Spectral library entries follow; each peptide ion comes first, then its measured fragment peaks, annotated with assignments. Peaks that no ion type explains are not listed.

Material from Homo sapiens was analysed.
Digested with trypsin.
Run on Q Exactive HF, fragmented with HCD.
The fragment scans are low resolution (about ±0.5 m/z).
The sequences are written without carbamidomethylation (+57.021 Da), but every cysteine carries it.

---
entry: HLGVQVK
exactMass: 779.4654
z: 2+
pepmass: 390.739
x: [129.14, 147.09, 223.12, 228.12, 246.25, 251.12, 290.18, 308.16, 356.13, 407.18, 408.24, 473.33, 517.21, 530.28, 531.28, 535.24, 536.31, 643.35, 644.31]
i: [690, 509, 988, 198, 307, 999, 181, 295, 370, 807, 81, 53, 65, 267, 63, 379, 104, 203, 59]
annotation: ["y1-H2O", "y1", "a2", "y2-H2O", "y2", "b2", "b3-H2O", "b3", "y3-H2O", "b4", "b4 M+1", "y4", "b5-H2O", "y5", "y5 M+1", "b5", "b5 M+1", "y6", "y6 M+1"]
Confidence in the match: 99%

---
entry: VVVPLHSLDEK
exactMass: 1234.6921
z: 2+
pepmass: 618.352
x: [129.15, 147.12, 171.09, 199.13, 258.18, 276.11, 298.19, 364.84, 391.21, 469.95, 487.22, 504.27, 505.27, 519.45, 591.33, 592.32, 645.34, 710.39, 728.38, 729.28, 841.45, 920.50, 938.46, 939.48, 1037.53, 1038.49]
i: [162, 113, 816, 999, 219, 196, 52, 147, 57, 340, 36, 112, 39, 87, 256, 95, 53, 56, 316, 135, 90, 92, 599, 329, 114, 85]
annotation: ["y1-H2O", "y1", "a2", "b2", "y2-H2O", "y2", "b3", "y6++", "y3", "y8++", "y4-NH3", "y4", "y4 M+1", "y9++", "y5", "y5 M+1", "b6", "y6-H2O", "y6", "y6 M+1", "y7", "y8-H2O", "y8", "y8 M+1", "y9", "y9 M+1"]
Confidence in the match: 99%

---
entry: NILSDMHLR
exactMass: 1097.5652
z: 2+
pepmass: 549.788
x: [158.12, 175.11, 200.15, 211.18, 228.09, 288.27, 341.11, 408.22, 425.27, 436.20, 526.20, 539.30, 556.23, 557.21, 671.30, 758.34, 759.36, 853.45, 871.44, 872.39]
i: [54, 452, 999, 46, 227, 70, 71, 54, 69, 93, 56, 51, 420, 51, 99, 498, 76, 73, 871, 120]
annotation: ["y1-NH3", "y1", "a2", "b2-NH3", "b2", "y2", "b3", "y3-NH3", "y3", "y7++", "b5-NH3", "y4-NH3", "y4", "y4 M+1", "y5", "y6", "y6 M+1", "y7-H2O", "y7", "y7 M+1"]
Confidence in the match: 99%

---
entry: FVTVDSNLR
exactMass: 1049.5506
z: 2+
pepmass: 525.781
x: [175.10, 219.17, 247.11, 271.18, 288.14, 330.14, 348.22, 385.26, 402.35, 489.26, 490.29, 586.36, 587.30, 604.29, 605.27, 703.43, 786.42, 804.41, 805.41, 885.49, 903.59]
i: [95, 650, 155, 28, 21, 66, 33, 28, 29, 328, 27, 21, 22, 374, 37, 205, 44, 999, 116, 21, 72]
annotation: ["y1", "a2", "b2", "y2-NH3", "y2", "b3-H2O", "b3", "y3-NH3", "y3", "y4", "y4 M+1", "y5-H2O", "y5-NH3", "y5", "y5 M+1", "y6", "y7-H2O", "y7", "y7 M+1", "y8-H2O", "y8"]
Confidence in the match: 99%